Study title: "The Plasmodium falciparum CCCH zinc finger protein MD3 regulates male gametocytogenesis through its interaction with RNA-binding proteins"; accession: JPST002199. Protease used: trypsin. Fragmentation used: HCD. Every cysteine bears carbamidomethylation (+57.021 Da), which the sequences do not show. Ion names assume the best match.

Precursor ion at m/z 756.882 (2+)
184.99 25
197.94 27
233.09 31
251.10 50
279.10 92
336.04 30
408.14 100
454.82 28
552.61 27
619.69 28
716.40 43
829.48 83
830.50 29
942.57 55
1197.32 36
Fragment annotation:
b3: 408.14
b2: 279.10
y7: 829.48
y8: 942.57
a2: 251.10
y6: 716.40
Assignment: YDEYIINQDVLK, probability 0.90
Mods: none | Molecular formula: C69H105N15O23 | Calculated monoisotopic mass: 1511.7508 Da | Bond coverage: 5 of 11 | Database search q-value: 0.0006 | Observed mass: 1511.749 Da